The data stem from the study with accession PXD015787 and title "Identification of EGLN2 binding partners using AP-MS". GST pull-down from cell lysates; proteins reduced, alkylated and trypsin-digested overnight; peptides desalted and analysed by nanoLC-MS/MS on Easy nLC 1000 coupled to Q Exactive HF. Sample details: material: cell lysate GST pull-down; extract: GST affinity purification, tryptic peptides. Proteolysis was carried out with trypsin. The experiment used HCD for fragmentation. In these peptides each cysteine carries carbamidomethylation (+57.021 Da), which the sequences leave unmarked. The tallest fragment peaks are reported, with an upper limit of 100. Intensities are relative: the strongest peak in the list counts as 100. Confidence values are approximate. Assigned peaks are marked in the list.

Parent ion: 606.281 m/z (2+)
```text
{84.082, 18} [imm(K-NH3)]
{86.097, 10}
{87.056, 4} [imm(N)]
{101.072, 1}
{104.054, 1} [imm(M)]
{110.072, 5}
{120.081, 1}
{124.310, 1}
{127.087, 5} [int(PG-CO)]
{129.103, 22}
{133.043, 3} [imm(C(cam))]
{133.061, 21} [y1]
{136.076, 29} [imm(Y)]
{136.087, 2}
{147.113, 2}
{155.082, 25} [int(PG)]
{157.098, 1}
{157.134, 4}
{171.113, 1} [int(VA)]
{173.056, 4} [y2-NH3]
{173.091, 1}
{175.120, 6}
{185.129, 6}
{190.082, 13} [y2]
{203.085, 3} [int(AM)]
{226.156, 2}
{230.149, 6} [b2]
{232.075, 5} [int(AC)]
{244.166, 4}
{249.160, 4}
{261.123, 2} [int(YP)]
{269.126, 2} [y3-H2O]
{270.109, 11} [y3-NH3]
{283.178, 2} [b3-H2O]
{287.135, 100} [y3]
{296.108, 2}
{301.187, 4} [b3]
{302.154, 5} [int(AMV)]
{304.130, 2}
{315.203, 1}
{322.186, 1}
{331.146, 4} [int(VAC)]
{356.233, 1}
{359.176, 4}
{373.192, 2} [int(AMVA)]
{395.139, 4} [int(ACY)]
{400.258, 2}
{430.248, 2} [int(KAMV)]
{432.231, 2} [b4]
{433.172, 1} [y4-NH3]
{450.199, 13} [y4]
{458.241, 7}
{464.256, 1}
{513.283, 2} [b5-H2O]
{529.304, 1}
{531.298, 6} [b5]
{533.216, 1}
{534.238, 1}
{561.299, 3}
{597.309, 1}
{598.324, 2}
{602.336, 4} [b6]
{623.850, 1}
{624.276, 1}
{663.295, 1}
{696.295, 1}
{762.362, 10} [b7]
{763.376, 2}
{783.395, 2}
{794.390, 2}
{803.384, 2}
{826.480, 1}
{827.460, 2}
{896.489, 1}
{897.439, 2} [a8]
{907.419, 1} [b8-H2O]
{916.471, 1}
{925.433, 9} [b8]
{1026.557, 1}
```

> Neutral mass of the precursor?
With 1.00728 as the proton mass, (m/z − 1.00728) × 2 = 1210.547 Da.

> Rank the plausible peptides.
TKAMVACYPGN (0.99)

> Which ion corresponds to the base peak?
The ion y3 gives the peak at m/z 287.135; it corresponds to the last 3 residues (PGN), charge 1+.

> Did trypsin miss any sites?
1, on the C-terminal side of K2.

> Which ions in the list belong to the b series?
b2, b3, b4, b5, b6, b7 and b8.

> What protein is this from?
Egl nine homolog 1 (EGLN1, Q9GZT9), residues 296 to 306 (not unique: other genes encoding it, 1).